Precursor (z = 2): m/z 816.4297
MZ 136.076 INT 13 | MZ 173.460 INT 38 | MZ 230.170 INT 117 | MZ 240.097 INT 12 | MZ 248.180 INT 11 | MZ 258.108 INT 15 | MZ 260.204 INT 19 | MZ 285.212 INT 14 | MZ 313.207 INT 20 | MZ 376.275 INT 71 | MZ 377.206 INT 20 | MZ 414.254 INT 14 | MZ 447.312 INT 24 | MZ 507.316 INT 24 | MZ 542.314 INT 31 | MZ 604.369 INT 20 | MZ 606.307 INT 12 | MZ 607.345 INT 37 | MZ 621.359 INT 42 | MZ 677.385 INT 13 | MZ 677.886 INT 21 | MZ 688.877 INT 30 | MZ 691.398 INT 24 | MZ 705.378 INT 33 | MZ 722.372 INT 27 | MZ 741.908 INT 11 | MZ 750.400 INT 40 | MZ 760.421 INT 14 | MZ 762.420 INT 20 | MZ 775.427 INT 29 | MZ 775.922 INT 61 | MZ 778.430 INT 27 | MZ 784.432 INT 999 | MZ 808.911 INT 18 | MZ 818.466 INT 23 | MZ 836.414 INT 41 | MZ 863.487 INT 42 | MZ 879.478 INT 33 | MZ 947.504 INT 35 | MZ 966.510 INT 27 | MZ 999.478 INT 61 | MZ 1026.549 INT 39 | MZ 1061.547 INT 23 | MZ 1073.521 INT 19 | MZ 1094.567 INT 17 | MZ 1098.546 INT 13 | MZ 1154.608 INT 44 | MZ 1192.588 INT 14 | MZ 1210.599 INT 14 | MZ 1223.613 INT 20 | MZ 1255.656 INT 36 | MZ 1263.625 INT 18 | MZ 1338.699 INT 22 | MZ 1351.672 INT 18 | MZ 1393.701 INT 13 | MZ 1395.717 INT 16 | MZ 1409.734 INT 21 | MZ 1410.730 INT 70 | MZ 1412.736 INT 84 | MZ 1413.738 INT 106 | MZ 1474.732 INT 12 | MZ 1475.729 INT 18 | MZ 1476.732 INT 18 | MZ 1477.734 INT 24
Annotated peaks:
- y1 +K[TMT6plex], 376.275
- y2 +M, 507.316
- y3 +N, 621.359
- y4 +E, 750.400
- y5 +L, 863.487
- y6 +Y, 1026.549
- y7 +Q, 1154.608
- y8 +T, 1255.656
- b1 +[TMT6plex]-M[Oxidation], 377.206
- b3 +TQ, 606.307
- b2-CH4SO, 414.254
- b3-CH4SO, 542.314
- b4-CH4SO, 705.378
- b5-CH4SO, 818.466
- b6-CH4SO, 947.504
- b7-CH4SO, 1061.547
- b8-CH4SO, 1192.588
- precursor-CH4SO++, 784.432
- imm. Y, 136.076
- whole tag, 230.170
Best match: [TMT6plex]-M[Oxidation]TQYLENMK[TMT6plex] - 0.90
Chemical formula: C65[13C]8H120N14[15N]2O21S2
Bond coverage: 8 of 8
Protein: NADH-cytochrome b5 reductase 2 (CYB5R2, Q6BCY4)
Protein's organism: Homo sapiens
Measured neutral mass: 1630.845 Da
Residues the ladder does not order: none
Another precursor seems to contribute: [TMT6plex]-VFQSSTSQEQVYNDC[Carbamidomethyl]AK[TMT6plex]/3 at m/z 817.08, with y2 447.312, b3 604.369, y3 607.345, b4 691.398, y4 722.372, b5 778.430, y5 836.414, b6 879.478, b7 966.510, y6 999.478, b8 1094.567, y7 1098.546, b9 1223.613, b10 1351.672

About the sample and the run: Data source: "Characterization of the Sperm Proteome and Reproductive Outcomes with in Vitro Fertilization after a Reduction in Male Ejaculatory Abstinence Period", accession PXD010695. The biological source of the sample is Homo sapiens. Sample details: material: sperm from semen; clinical group: normal. Protease for the digest: trypsin. The fragmentation method was HCD, and the measurements were made on Orbitrap Fusion.